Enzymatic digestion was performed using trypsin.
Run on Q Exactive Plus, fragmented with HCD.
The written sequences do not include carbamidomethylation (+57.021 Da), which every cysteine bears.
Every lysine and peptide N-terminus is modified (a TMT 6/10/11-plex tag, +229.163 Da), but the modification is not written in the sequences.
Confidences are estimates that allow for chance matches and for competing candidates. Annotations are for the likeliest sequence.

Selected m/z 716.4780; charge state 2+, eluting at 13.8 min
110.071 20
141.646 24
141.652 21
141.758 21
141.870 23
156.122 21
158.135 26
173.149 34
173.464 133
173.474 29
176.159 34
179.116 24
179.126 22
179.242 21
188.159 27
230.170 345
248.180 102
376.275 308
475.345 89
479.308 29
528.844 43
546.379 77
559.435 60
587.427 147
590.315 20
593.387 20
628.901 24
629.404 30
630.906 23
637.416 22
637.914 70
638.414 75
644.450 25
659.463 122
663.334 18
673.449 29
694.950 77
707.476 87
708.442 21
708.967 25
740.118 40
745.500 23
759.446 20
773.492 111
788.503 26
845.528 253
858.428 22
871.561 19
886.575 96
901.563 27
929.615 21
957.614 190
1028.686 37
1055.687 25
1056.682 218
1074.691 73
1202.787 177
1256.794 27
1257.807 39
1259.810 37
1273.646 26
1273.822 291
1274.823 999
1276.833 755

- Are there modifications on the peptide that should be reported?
  No reportable modification.

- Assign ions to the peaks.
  {"376.28": "y1", "475.35": "y2", "546.38": "y3", "659.46": "y4", "788.50": "y5", "845.53": "y6", "587.43": "b1", "644.45": "b2", "773.49": "b3", "886.58": "b4", "957.61": "b5", "479.31": "b5 2+", "1056.68": "b6", "528.84": "b6 2+", "559.44": "a1", "745.50": "a3", "929.62": "a5", "1028.69": "a6", "707.48": "prec-H2O 2+", "230.17": "intact tag"}

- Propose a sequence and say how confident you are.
  KGELAVK
Match probability: 99%

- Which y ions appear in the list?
  y1, y2, y3, y4, y5 and y6.

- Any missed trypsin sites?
  missed=1; after K1.